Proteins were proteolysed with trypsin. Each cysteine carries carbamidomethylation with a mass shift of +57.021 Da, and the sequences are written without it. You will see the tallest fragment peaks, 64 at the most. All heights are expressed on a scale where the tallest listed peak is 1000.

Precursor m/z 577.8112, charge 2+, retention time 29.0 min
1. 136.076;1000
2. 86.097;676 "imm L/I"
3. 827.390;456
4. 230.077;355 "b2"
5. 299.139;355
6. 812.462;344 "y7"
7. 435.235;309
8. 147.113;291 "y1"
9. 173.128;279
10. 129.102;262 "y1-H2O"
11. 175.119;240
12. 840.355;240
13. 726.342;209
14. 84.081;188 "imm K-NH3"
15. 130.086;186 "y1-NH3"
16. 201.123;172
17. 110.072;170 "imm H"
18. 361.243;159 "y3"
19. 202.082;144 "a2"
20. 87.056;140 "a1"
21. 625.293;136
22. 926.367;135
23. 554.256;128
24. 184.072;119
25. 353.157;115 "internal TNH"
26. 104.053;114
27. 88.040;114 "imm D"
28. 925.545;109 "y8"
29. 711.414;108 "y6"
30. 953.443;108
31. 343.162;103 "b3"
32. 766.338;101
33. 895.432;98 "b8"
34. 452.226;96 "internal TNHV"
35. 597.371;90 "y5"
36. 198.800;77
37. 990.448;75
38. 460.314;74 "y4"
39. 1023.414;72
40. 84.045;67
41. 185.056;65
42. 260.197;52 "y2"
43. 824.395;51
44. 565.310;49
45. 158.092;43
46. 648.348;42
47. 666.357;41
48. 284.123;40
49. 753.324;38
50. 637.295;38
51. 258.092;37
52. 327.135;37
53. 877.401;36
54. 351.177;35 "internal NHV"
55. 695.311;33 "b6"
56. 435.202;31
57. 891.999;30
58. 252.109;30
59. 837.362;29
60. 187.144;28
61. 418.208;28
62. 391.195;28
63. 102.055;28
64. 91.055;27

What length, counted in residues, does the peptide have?
It contains 10 residues.

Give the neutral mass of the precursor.
First m/z − 1.00728, then × 2: 1153.608 Da.

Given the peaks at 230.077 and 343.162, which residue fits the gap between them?
A difference of 113.085 is observed; it matches leucine or isoleucine (L/I), residue mass 113.084.

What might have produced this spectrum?
1) NDLTNHVTIK [0.99]

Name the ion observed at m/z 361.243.
The peak at m/z 361.243 comes from y3, that is, the last 3 residues (TIK), charge 1+.

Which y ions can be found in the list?
y1, y2, y3, y4, y5, y6, y7 and y8.